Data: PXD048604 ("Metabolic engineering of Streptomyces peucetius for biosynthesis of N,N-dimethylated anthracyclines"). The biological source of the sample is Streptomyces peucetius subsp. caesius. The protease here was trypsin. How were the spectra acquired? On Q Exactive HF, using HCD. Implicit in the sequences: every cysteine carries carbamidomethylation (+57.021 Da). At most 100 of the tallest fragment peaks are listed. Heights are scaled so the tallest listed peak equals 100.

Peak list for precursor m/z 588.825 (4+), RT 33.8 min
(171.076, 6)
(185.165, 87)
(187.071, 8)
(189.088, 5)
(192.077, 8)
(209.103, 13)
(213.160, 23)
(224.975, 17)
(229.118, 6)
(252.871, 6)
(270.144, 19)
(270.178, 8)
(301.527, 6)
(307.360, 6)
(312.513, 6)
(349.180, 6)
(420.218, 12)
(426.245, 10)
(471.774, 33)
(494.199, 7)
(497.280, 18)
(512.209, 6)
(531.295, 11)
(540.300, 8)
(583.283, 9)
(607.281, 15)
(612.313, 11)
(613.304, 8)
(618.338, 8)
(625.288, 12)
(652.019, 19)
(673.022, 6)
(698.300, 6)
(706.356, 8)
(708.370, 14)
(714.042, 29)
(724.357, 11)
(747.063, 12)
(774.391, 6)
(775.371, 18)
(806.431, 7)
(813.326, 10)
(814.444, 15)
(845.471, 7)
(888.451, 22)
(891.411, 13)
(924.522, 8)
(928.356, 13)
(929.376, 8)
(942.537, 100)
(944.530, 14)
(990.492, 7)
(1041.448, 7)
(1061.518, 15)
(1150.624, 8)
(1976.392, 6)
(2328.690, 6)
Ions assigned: a2 at 185.17, int GE at 187.07, int AH at 209.10, b2 at 213.16, b3 at 270.18, b9-H2O^2+ at 420.22, y9^2+ at 471.77, y10-H2O^2+ at 531.30, y10^2+ at 540.30, y18^3+ at 618.34, y19^3+ at 652.02, y21^3+ at 714.04, y22^3+ at 747.06, y8 at 845.47, y9-H2O at 924.52, y9 at 942.54, y11 at 1150.62
Putative peptide: IVGETGGKDFVVAHPSADRGVLK
Estimated confidence: strong, 90%
PTMs: none | Explained intensity: 50% | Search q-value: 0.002 | Residues the ladder does not order: G6-V12, S16-K23